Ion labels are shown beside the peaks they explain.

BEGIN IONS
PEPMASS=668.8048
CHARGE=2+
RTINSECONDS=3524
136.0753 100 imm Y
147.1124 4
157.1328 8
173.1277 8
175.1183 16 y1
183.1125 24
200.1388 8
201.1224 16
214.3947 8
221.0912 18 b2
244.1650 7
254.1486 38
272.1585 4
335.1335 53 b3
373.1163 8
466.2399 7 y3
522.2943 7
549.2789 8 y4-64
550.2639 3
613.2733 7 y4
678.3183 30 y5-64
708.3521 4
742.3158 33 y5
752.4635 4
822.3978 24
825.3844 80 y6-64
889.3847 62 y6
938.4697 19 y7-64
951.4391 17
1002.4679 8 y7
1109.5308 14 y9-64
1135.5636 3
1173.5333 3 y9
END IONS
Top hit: YGNLFEM(ox)YQR (very strong, 99%)
Modified residues: oxidation on M7
Molecular formula: C60H85N15O18S
Precursor error: +2.4 ppm
Explained intensity: 70%

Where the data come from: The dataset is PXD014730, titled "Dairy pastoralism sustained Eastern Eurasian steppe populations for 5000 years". Conditions of this sample: organism: Homo sapiens (ancient); material: dental calculus; extract: demineralized, SP3 protein extraction. Protease for the digest: trypsin. These spectra were measured on Q Exactive.